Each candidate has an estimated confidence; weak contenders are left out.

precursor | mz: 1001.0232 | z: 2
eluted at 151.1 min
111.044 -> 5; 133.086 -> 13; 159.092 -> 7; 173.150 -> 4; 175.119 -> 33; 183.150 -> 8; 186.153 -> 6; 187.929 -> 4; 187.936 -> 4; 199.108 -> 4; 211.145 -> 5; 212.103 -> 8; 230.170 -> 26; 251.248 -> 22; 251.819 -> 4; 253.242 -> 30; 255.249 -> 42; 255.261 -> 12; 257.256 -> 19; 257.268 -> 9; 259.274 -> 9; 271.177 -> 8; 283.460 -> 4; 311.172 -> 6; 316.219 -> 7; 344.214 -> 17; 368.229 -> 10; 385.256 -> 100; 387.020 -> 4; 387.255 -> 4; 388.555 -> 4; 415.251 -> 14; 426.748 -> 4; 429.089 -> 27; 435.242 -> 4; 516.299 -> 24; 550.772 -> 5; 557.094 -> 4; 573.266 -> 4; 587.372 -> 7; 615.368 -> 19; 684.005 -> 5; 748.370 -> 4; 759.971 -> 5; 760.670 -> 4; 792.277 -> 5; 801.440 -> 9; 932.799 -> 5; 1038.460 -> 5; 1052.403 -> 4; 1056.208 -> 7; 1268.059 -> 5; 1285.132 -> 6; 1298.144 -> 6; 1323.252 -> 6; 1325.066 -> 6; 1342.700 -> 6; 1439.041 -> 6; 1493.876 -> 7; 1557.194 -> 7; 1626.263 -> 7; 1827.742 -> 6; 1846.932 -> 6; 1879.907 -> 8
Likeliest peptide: (+229.16)-NATVWENPNVFDPLR - very high
Explained intensity: 43%
Bonds covered: 7 of 14
Source protein: aromatase (A0A3Q2D765)
Taxon: Cyprinodon variegatus
Precursor neutral mass: 2000.032 Da
Residues whose order the peaks leave open: E6-D12, P13-L14
Annotation: W immonium (159.092), y1 (175.119), tag ion (230.170), y2-NH3 (271.177), PNV internal (311.172), a1 (316.219), b1 (344.214), y3-NH3 (368.229), y3 (385.256), a2 (387.255), b2 (415.251), b3 (516.299), PNVFD internal (573.266), a4 (587.372), b4 (615.368), b5 (801.440)

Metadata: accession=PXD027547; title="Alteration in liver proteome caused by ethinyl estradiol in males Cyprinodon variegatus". This sample is of Cyprinodon variegatus origin. Recorded for this sample: run type: fraction series; material: liver; sex: male; TMT mix: 5 ethinyl estradiol 100 ng/L pools and 5 solvent control (DMSO) pools; time: 7 days exposure. Enzyme: trypsin. These spectra were measured on LTQ Orbitrap Elite.